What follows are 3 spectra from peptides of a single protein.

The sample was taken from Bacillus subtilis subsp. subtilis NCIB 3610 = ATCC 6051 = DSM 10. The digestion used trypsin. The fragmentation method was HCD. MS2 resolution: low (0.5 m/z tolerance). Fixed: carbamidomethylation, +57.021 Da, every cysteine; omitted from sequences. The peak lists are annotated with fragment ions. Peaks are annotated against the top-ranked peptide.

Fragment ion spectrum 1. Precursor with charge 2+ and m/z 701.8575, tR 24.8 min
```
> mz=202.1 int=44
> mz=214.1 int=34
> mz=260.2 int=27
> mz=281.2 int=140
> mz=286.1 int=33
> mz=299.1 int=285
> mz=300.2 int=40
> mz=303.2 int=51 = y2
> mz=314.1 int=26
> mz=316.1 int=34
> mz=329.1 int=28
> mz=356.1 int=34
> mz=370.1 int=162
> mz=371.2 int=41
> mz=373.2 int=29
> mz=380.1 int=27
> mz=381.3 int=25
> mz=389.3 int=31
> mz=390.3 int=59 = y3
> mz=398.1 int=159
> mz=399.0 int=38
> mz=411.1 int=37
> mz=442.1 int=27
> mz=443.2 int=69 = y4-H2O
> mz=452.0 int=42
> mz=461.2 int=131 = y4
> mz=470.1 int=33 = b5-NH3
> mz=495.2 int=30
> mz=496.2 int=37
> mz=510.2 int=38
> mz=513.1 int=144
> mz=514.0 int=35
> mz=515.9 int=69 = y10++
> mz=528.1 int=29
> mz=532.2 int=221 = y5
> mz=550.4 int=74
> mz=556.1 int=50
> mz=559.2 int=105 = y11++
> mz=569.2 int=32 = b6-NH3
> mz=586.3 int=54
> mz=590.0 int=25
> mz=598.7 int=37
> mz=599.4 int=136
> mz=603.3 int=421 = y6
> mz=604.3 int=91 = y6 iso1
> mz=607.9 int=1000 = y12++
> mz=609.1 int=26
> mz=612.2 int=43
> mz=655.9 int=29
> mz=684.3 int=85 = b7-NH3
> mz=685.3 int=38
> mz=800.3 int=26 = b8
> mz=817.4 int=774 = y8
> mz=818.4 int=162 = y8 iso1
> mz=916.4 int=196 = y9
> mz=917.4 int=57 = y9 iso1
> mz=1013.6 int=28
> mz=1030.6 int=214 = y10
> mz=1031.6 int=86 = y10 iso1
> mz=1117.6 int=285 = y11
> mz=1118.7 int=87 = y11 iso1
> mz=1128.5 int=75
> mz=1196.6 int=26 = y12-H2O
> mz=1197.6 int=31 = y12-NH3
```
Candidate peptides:
#1 GMPSNVDVAAASKR, confident

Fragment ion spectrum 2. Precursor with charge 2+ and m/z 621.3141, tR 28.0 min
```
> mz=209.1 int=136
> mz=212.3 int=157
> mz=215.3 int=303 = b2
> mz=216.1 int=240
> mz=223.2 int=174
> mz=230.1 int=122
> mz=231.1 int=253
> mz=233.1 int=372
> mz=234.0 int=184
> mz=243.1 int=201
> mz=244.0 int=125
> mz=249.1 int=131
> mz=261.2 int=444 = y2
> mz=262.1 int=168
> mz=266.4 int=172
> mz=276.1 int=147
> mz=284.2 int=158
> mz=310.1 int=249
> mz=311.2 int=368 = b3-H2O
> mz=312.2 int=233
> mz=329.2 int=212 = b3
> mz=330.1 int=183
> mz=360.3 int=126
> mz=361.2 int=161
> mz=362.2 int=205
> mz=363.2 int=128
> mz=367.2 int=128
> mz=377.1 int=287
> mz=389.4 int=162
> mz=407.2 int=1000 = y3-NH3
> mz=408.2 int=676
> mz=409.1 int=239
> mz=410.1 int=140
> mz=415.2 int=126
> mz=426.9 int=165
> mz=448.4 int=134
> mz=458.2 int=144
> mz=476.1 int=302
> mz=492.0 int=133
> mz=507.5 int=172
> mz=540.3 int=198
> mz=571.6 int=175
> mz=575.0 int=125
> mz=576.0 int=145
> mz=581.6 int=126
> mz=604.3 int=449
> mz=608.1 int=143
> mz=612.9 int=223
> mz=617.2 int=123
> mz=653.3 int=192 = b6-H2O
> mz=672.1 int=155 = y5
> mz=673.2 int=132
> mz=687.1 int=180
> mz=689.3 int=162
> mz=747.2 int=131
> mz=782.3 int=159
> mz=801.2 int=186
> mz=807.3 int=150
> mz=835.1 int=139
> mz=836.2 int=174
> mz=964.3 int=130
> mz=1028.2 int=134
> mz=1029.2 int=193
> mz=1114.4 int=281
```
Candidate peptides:
#1 TLNIQTM(+15.99)YNK, fairly confident

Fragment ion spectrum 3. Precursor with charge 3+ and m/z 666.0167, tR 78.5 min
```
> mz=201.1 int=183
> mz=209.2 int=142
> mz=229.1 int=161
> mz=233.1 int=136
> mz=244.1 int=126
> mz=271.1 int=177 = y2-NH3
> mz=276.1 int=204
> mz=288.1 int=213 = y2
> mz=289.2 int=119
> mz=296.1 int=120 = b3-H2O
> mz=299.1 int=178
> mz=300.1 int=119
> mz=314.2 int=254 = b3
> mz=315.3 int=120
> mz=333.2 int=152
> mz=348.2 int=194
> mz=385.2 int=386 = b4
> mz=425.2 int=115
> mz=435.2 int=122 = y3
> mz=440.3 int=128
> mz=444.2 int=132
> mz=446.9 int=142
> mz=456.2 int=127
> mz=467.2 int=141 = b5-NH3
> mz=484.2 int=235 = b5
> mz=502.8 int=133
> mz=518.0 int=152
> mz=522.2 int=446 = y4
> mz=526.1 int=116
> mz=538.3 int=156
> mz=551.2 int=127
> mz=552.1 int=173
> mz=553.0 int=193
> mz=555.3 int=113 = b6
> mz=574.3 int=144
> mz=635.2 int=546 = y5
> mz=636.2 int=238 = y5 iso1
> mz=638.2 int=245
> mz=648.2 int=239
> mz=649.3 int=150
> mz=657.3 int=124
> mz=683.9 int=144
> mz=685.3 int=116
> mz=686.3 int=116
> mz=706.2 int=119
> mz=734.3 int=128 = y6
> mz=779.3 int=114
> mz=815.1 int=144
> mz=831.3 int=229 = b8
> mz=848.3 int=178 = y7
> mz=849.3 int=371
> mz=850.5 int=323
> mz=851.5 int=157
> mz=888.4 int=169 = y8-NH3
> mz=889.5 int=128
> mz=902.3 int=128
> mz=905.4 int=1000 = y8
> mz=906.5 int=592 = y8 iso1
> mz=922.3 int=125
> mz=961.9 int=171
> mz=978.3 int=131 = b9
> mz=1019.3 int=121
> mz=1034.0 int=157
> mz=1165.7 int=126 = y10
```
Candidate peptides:
#1 NAQAVAEM(+15.99)FIGNVISFLR, confident

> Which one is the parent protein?
Putative 2-hydroxyacid dehydrogenase YoaD (yoaD, O34815).

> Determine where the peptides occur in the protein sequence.
GMPSNVDVAAASKR (90-103), NAQAVAEMFIGNVISFLR (114-131), TLNIQTMYNK (328-337).

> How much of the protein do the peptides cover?
12% (42 of 344 residues).